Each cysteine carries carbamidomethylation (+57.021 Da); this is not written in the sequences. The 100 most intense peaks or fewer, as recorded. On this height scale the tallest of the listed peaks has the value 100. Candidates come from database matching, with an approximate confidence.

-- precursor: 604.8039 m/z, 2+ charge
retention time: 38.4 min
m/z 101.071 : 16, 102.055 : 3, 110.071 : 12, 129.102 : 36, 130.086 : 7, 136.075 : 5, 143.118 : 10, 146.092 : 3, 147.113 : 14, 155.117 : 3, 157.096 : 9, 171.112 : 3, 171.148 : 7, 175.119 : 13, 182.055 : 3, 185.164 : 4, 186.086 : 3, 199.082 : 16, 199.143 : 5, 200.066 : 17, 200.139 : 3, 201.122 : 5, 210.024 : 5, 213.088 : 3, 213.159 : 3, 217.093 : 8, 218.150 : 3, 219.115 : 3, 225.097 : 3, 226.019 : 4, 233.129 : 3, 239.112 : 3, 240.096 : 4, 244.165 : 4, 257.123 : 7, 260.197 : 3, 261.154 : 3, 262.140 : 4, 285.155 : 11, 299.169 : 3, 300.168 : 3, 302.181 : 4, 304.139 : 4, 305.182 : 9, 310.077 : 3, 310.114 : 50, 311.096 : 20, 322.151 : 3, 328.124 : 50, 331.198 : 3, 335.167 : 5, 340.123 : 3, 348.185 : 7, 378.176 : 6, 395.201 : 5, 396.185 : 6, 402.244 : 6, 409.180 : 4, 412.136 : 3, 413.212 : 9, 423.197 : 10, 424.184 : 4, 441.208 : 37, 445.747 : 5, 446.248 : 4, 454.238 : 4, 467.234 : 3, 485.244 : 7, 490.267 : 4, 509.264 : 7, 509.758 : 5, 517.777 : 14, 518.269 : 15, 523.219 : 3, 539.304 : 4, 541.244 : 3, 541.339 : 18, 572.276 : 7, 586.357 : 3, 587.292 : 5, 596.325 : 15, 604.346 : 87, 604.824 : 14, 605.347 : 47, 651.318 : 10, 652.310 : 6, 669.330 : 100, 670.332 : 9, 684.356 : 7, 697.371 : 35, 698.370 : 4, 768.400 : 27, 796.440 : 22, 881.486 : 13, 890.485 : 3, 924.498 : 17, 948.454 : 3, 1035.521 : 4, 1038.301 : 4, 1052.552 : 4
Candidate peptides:
  [Formyl]-NGQLVPSHSNK - medium
Neutral mass: 1207.593 Da
Peak assignments: imm. Q = 101.07 | imm. H = 110.07 | y1-H2O = 129.10 | y1-NH3 = 130.09 | y1 = 147.11 | b2-H2O = 182.06 | internal LV-CO = 185.16 | internal GQ = 186.09 | b2 = 200.07 | internal LV = 213.16 | internal SH = 225.10 | y2 = 261.15 | internal GQL = 299.17 | internal PSH-H2O = 304.14 | b3-H2O = 310.11 | b3-NH3 = 311.10 | internal PSH = 322.15 | b3 = 328.12 | y6++ = 335.17 | y3 = 348.19 | internal PSHS = 409.18 | a4 = 413.21 | b4-H2O = 423.20 | b4-NH3 = 424.18 | b4 = 441.21 | y4-H2O = 467.23 | y4 = 485.24 | y5 = 572.28 | y6-H2O = 651.32 | y6-NH3 = 652.31 | y6 = 669.33 | y6 isotope = 670.33 | y7 = 768.40 | y8 = 881.49 | b9 = 948.45

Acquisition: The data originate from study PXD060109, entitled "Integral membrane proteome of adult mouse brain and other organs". The sample comes from Mus musculus. Recorded for this sample: genotype: wild type; material: spleen; extract: integral membrane fraction (carbonate-extracted); time: adult. Peptides were produced with trypsin as the protease.